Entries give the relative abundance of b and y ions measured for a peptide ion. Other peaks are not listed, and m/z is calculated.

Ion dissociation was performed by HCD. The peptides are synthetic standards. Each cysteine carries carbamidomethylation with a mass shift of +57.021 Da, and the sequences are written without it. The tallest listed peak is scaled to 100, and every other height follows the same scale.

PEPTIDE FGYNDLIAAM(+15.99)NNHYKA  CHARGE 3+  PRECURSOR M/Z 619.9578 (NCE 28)
> 205.097:68 [b2]
> 218.150:59 [y2]
> 368.160:16 [b3]
> 381.213:25 [y3]
> 447.200:10 [y7++]
> 482.203:10 [b4]
> 482.719:29 [y8++]
> 518.237:81 [y9++]
> 574.779:81 [y10++]
> 597.230:21 [b5]
> 631.322:49 [y11++]
> 632.315:13 [y5]
> 688.835:46 [y12++]
> 710.314:23 [b6]
> 745.856:70 [y13++]
> 746.358:62 [y6]
> 823.398:8 [b7]
> 827.388:58 [y14++]
> 855.899:100 [y15++]
> 893.393:19 [y7]
> 964.431:33 [y8]
> 1035.468:75 [y9]
> 1148.552:22 [y10]
> 1261.636:4 [y11]

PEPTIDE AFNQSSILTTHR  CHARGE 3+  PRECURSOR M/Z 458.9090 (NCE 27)
> 175.119:20 [y1]
> 207.116:2 [y3++]
> 219.113:47 [b2]
> 257.640:7 [y4++]
> 312.178:14 [y2]
> 314.182:14 [y5++]
> 333.156:3 [b3]
> 370.724:6 [y6++]
> 413.226:32 [y3]
> 414.240:10 [y7++]
> 457.756:30 [y8++]
> 514.273:100 [y4]
> 521.786:26 [y9++]
> 578.807:91 [y10++]
> 627.357:83 [y5]
> 635.278:3 [b6]
> 652.341:21 [y11++]
> 740.441:21 [y6]
> 748.362:7 [b7]
> 827.473:28 [y7]
> 914.505:61 [y8]
> 1042.564:2 [y9]

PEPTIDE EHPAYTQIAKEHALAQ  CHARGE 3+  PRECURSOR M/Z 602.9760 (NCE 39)
> 147.076:27 [y1]
> 218.114:13 [y2]
> 267.109:100 [b2]
> 331.198:1 [y3]
> 364.162:4 [b3]
> 435.199:6 [b4]
> 539.294:4 [y5]
> 570.296:7 [b10++]
> 598.262:7 [b5]
> 605.333:2 [y11++]
> 668.336:1 [y6]
> 699.310:3 [b6]
> 703.347:2 [b12++]
> 796.431:2 [y7]
> 827.368:4 [b7]
> 867.468:4 [y8]
> 980.552:2 [y9]
> 1139.584:3 [b10]
> 1209.659:2 [y11]

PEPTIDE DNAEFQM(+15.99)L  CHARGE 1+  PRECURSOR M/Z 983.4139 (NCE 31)
> 230.077:74 [b2]
> 279.137:100 [y2]
> 301.114:94 [b3]
> 407.196:39 [y3]
> 430.157:84 [b4]
> 554.264:25 [y4]
> 577.225:24 [b5]
> 705.284:13 [b6]
> 852.319:8 [b7]

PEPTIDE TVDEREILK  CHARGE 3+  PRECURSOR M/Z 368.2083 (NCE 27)
> 147.113:28 [y1]
> 201.123:10 [b2]
> 260.197:9 [y2]
> 316.150:1 [b3]
> 329.716:3 [y5++]
> 373.281:2 [y3]
> 394.237:44 [y6++]
> 451.751:100 [y7++]
> 501.285:38 [y8++]
> 730.337:1 [b6]
> 843.421:1 [b7]
> 902.494:2 [y7]

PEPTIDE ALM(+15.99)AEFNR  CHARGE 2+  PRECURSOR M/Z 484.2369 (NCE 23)
> 175.119:2 [y1]
> 185.128:31 [b2]
> 289.162:4 [y2]
> 332.164:27 [b3]
> 392.176:100 [y6++]
> 403.201:7 [b4]
> 436.230:20 [y3]
> 448.718:28 [y7++]
> 532.244:5 [b5]
> 565.273:27 [y4]
> 636.310:87 [y5]
> 783.345:83 [y6]

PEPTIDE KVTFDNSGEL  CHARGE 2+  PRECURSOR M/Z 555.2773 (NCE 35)
> 132.102:100 [y1]
> 228.171:12 [b2]
> 261.145:3 [y2]
> 329.218:15 [b3]
> 396.698:3 [b7++]
> 476.287:9 [b4]
> 591.314:18 [b5]
> 705.357:12 [b6]
> 792.389:9 [b7]
> 849.410:27 [b8]
> 978.453:34 [b9]

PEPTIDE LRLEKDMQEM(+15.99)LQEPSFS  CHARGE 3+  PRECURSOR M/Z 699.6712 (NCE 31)
> 106.050:16 [y1]
> 253.118:86 [y2]
> 270.192:14 [b2]
> 340.150:8 [y3]
> 383.277:3 [b3]
> 437.203:84 [y4]
> 507.774:3 [b8++]
> 512.319:22 [b4]
> 566.246:6 [y5]
> 572.295:12 [b9++]
> 640.414:10 [b5]
> 645.813:38 [b10++]
> 702.355:52 [b11++]
> 755.441:17 [b6]
> 766.384:58 [b12++]
> 830.905:100 [b13++]
> 879.432:5 [b14++]
> 886.482:9 [b7]
> 922.948:16 [b15++]
> 1014.540:11 [b8]
> 1143.583:12 [b9]
> 1290.618:6 [b10]
> 1403.702:7 [b11]
> 1531.761:5 [b12]

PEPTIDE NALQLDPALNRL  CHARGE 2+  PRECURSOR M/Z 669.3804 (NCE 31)
> 186.087:26 [b2]
> 288.203:2 [y2]
> 299.171:35 [b3]
> 342.214:5 [y6++]
> 402.246:5 [y3]
> 427.230:10 [b4]
> 515.330:3 [y4]
> 540.314:4 [b5]
> 586.367:2 [y5]
> 655.341:1 [b6]
> 683.420:100 [y6]
> 798.447:26 [y7]
> 911.531:28 [y8]
> 1039.589:26 [y9]
> 1152.674:5 [y10]

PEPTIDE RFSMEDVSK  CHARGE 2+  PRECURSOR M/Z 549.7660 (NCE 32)
> 147.113:20 [y1]
> 234.145:39 [y2]
> 304.177:1 [b2]
> 326.150:1 [b5++]
> 333.213:15 [y3]
> 383.663:2 [b6++]
> 391.209:1 [b3]
> 448.240:3 [y4]
> 476.713:3 [b8++]
> 522.249:5 [b4]
> 651.292:10 [b5]
> 766.319:100 [b6]
> 795.355:1 [y7]
> 865.387:22 [b7]
> 942.424:2 [y8]
> 952.419:15 [b8]

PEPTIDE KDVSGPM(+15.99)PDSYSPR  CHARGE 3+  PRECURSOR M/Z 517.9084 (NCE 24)
> 272.172:2 [y2]
> 292.656:38 [b6++]
> 343.198:4 [b3]
> 359.204:6 [y3]
> 366.173:30 [b7++]
> 411.193:50 [y7++]
> 430.230:4 [b4]
> 472.213:3 [b9++]
> 487.251:51 [b5]
> 515.729:3 [b10++]
> 522.267:8 [y4]
> 533.237:3 [y9++]
> 561.748:3 [y10++]
> 584.304:4 [b6]
> 605.264:3 [y11++]
> 609.299:26 [y5]
> 724.326:7 [y6]
> 731.339:35 [b7]
> 821.379:100 [y7]

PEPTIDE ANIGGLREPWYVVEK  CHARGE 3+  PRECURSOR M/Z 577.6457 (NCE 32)
> 147.113:11 [y1]
> 186.087:56 [b2]
> 276.155:14 [y2]
> 299.171:3 [b3]
> 375.224:14 [y3]
> 460.747:1 [y7++]
> 474.292:6 [y4]
> 603.319:4 [y9++]
> 637.356:8 [y5]
> 659.861:4 [y10++]
> 688.372:24 [y11++]
> 716.883:100 [y12++]
> 773.425:38 [y13++]
> 823.435:2 [y6]
> 830.446:6 [y14++]
> 920.488:4 [y7]
> 1049.530:1 [y8]

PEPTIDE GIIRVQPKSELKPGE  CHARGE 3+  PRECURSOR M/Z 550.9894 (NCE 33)
> 148.060:4 [y1]
> 171.113:13 [b2]
> 205.082:4 [y2]
> 270.187:2 [b5++]
> 284.197:1 [b3]
> 302.135:86 [y3]
> 334.216:10 [b6++]
> 382.742:4 [b7++]
> 430.230:12 [y4]
> 440.298:12 [b4]
> 444.245:3 [y8++]
> 446.790:2 [b8++]
> 490.306:15 [b9++]
> 492.772:16 [y9++]
> 539.366:15 [b5]
> 543.314:12 [y5]
> 554.827:11 [b10++]
> 611.369:6 [b11++]
> 667.425:100 [b6]
> 672.356:7 [y6]
> 675.417:29 [b12++]
> 740.928:12 [y13++]
> 752.454:2 [b14++]
> 759.388:36 [y7]
> 764.478:1 [b7]
> 887.483:4 [y8]
> 892.573:7 [b8]
> 984.536:6 [y9]
> 1108.647:3 [b10]
> 1221.731:3 [b11]